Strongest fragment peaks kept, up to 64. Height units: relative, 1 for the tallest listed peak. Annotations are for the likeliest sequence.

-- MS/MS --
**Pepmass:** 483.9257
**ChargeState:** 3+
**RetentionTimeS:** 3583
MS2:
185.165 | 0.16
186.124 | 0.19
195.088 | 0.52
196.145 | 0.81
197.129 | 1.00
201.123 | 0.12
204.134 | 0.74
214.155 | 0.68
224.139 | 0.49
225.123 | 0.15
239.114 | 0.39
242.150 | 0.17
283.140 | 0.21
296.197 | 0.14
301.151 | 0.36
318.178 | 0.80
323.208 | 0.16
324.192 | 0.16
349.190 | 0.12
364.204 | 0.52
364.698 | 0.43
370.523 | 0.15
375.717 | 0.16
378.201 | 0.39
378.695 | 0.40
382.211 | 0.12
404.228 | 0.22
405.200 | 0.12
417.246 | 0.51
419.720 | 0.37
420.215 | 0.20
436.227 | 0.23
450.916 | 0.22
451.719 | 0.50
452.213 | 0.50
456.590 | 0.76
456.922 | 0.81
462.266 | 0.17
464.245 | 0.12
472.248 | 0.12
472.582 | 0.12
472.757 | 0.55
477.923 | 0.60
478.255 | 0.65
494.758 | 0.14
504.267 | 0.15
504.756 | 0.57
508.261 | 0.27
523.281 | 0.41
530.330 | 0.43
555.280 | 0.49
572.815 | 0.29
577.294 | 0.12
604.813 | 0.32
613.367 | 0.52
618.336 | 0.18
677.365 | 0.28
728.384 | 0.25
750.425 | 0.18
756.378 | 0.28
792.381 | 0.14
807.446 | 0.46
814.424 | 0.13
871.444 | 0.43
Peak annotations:
204.13,y2 +GK
318.18,y3 +N
417.25,y4 +V
530.33,y5 +L
677.37,y6 +M(ox)
814.42,y7 +H
871.44,y8 +G
436.23,y8 2+
504.76,y9 2+ +H
555.28,y10 2+ +T
370.52,y10 3+
604.81,y11 2+ +V
242.15,b2 +QL
186.12,y2-H2O
301.15,y3-NH3
613.37,y6-CH4SO
750.43,y7-CH4SO
807.45,y8-CH4SO
404.23,y8-CH4SO 2+
472.76,y9-CH4SO 2+
523.28,y10-CH4SO 2+
572.82,y11-CH4SO 2+
224.14,b2-H2O
225.12,b2-NH3
323.21,b3-H2O
324.19,b3-NH3
618.34,b6-H2O
756.38,b7-NH3
378.20,b7-H2O 2+
378.70,b7-NH3 2+
451.72,b8-H2O 2+
452.21,b8-NH3 2+
508.26,b9-H2O 2+
214.16,a2
477.92,prec-H2O 3+
478.26,prec-NH3 3+
195.09,int HG
201.12,int VT
239.11,int TH
Peptide call: QLVTHGHM(ox)LVNGK
Reliability: 0.99
Could also be: -
Modifications: oxidation on M8; Elemental formula: C62H104N20O18S; Precursor error: -0.4 ppm; Backbone bonds with an ion: 10 of 12; Protein: Small ribosomal subunit protein uS4 (rpsD, P59129); Position in protein: 113-125; Observed mass: 1448.755 Da; Order not shown by the fragments: Q1-L2, G12-K13

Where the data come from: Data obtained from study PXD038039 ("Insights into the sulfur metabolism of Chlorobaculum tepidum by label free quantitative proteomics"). Sample source (organism): Chlorobaculum tepidum TLS. The digest was prepared with trypsin. The fragments were produced by HCD.